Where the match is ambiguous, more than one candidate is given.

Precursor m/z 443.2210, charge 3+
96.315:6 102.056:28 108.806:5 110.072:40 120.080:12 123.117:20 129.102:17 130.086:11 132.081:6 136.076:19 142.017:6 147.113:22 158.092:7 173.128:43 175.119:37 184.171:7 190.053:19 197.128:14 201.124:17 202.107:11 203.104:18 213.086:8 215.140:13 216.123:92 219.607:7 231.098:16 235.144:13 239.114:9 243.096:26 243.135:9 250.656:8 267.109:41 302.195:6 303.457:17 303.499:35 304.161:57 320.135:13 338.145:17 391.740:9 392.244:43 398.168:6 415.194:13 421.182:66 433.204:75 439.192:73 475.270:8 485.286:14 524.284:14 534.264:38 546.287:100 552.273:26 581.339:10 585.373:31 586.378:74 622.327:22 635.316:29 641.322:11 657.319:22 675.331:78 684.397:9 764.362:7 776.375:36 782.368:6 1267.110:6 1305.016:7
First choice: HEATITELEER (0.99)
Mods: none | Monoisotopic mass: 1326.6416 Da | Source protein: Myosin heavy chain, non-muscle (zip, Q99323) | Organism: Drosophila melanogaster | Precursor neutral mass: 1326.641 Da | Order not shown by the fragments: H1-E2
Fragment assignments: immonium E 102.056, immonium H 110.072, y1-NH3 158.092, y1 175.119, TI-H2O internal 197.128, TE-CO internal 203.104, TE-H2O internal 213.086, TI internal 215.140, TE internal 231.098, a2 239.114, EL internal 243.135, b2 267.109, y2 304.161, b3-H2O 320.135, b3 338.145, y3-H2O 415.194, b4-H2O 421.182, y3 433.204, b4 439.192, a5 524.284, b5-H2O 534.264, y4 546.287, b5 552.273, b6-H2O 635.316, y5-H2O 657.319, y5 675.331, b7-H2O 764.362, y6 776.375, b7 782.368

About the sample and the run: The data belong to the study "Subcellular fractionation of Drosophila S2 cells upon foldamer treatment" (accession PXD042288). Material from Drosophila melanogaster was analysed. Sample details: material: cultured cells; medium: Schneider's Drosophila medium; time: 48 h. Proteolysis: trypsin. Acquired on Q Exactive HF with HCD.